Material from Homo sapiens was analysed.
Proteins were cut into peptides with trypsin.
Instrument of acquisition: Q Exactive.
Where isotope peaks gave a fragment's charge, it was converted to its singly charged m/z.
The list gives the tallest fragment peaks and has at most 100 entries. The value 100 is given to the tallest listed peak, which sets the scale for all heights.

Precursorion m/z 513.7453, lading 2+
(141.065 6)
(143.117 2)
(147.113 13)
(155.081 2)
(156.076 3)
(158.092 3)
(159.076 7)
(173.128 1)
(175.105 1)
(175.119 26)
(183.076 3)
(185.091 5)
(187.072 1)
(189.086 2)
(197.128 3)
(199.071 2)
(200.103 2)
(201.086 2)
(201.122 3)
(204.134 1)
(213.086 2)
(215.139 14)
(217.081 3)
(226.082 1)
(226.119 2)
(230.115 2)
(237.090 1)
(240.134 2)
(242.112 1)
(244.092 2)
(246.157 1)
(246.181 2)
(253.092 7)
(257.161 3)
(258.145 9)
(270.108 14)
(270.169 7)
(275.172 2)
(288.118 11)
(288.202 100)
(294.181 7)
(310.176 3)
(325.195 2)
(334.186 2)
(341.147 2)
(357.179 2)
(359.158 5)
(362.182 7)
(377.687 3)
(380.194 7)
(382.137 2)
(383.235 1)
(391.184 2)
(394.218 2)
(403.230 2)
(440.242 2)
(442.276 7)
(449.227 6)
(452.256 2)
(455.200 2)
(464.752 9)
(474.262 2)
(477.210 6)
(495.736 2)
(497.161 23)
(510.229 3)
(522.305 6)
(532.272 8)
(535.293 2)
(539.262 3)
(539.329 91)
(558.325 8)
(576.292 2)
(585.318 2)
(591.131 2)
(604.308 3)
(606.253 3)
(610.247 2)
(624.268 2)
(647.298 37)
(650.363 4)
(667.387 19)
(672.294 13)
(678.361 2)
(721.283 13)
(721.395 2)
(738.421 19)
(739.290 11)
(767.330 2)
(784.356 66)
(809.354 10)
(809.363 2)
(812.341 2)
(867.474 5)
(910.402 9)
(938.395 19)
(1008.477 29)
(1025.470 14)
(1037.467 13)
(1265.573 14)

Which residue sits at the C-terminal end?
R, that is, arginine.

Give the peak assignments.
158.092: y1-17
175.119: y1
215.139: a2
288.202: y2
362.182: b3-18
380.194: b3
382.137: int HDE
403.230: y3
449.227: y7^2
477.210: b4-18
497.161: int HDED
532.272: y4
606.253: b5-18
624.268: b5
647.298: y5
721.283: b6-18
739.290: b6
767.330: y6-17
784.356: y6

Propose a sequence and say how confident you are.
ELHDEDIR, 0.99